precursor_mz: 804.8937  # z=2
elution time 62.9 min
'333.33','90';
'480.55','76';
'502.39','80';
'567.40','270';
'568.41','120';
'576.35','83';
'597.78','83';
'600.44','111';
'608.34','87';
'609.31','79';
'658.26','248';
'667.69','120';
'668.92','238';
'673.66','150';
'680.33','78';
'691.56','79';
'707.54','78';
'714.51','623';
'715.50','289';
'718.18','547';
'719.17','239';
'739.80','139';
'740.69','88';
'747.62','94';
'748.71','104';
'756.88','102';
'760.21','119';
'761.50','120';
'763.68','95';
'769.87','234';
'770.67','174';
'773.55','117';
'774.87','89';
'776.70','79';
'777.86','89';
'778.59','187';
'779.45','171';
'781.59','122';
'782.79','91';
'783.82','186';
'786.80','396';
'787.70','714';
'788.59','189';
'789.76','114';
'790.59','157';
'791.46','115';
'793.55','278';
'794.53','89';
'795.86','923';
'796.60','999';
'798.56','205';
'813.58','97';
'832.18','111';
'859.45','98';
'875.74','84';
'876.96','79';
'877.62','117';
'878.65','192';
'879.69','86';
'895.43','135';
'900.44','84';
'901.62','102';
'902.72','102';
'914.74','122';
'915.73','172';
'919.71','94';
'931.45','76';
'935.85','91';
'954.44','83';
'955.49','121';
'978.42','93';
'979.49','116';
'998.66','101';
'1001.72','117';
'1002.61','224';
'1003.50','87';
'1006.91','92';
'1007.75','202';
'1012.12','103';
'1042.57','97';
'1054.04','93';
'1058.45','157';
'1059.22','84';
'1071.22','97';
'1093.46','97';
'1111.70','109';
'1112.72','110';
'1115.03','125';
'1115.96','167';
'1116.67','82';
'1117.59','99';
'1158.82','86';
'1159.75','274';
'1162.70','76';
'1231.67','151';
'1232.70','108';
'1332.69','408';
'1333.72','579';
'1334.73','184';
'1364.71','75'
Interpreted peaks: 333.33 y3, 480.55 y4, 567.40 y5, 714.51 y6, 813.58 y7, 914.74 y8, 1001.72 y9, 1116.67 y10, 1231.67 y11, 1332.69 y12, 608.34 b5, 895.43 b8, 1042.57 b9, 795.86 precursor-H2O 2+, 568.41 y5 M+1, 715.50 y6 M+1, 1232.70 y11 M+1
What it could be:
1) IYTDDSTVFSFSVK	secure
Modified residues: none | Molecular formula: C74H109N15O25 | Mass error: +0.6 ppm | Matched intensity: 23% | Cleavages seen: 10 of 13 | Precursor neutral mass: 1607.773 Da | Stretches of unproven order: I1-Y2, S12-K14

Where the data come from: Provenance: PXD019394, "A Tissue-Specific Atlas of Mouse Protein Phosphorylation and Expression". Species sampled: Mus musculus. Sample details: run type: fraction series; material: brain; extract: whole proteome, in-gel tryptic digest; fraction: 2. Proteolysis was carried out with trypsin. Instrument used: LTQ Orbitrap. Fragmentation used: CID. Fragment masses are of low resolution, good to about 0.5 m/z.